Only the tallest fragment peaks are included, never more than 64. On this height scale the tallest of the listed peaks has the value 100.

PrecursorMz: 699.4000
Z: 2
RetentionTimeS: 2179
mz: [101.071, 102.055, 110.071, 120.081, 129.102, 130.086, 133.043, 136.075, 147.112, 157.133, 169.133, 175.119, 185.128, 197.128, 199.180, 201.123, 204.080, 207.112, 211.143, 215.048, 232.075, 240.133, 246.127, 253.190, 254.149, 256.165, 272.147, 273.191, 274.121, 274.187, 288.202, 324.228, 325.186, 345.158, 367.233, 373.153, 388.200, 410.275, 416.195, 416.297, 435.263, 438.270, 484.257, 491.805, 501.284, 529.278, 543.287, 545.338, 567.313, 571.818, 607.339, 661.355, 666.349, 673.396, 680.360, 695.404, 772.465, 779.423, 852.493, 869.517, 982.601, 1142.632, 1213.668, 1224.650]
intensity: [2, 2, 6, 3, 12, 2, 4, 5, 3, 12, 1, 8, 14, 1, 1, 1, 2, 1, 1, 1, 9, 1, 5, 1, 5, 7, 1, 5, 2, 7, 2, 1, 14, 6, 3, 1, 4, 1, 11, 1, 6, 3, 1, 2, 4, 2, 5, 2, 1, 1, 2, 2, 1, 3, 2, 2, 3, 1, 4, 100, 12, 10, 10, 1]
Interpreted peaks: imm. Q (101.071) | imm. E (102.055) | imm. C(cam) (133.043) | a2 (157.133) | internal PV-CO (169.133) | y1 (175.119) | b2 (185.128) | internal PV (197.128) | internal AC[+57.0215]-CO (204.080) | internal IP (211.143) | internal AC[+57.0215] (232.075) | internal C[+57.0215]I-CO (246.127) | b3 (256.165) | internal C[+57.0215]I (274.121) | internal PVQ (325.186) | internal LAC[+57.0215] (345.158) | a4 (388.200) | b4 (416.195) | y3 (416.297) | y7^2 (435.263) | internal IPVQ (438.270) | y8^2 (491.805) | a5 (501.284) | b5 (529.278) | y4 (545.338) | internal PVQEL (567.313) | y9^2 (571.818) | y10^2 (607.339) | y5 (673.396) | internal PVQELK (695.404) | y6 (772.465) | y7-NH3 (852.493) | y7 (869.517) | y8 (982.601) | y9 (1142.632) | y10 (1213.668)
Peptide matches:
1. ALAC[+57.0215]IPVQELKR, probability 0.99
Mods: carbamidomethylation on C4 | Chemical formula: C61H108N18O17S | Monoisotopic mass: 1396.7861 Da | Precursor error: -0.4 ppm | Share of listed intensity explained: 78% | Backbone bonds with an ion: 9 of 11 | Protein: Peptide-N(4)-(N-acetyl-beta-glucosaminyl)asparagine amidase (NGLY1, Q96IV0) | Precursor neutral mass: 1396.785 Da | Order not shown by the fragments: A1-L2, L10-K11

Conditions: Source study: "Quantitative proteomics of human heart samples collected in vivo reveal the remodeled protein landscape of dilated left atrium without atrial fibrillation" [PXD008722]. The biological source of the sample is Homo sapiens. Protease used: trypsin. Instrument and fragmentation method: Q Exactive, HCD.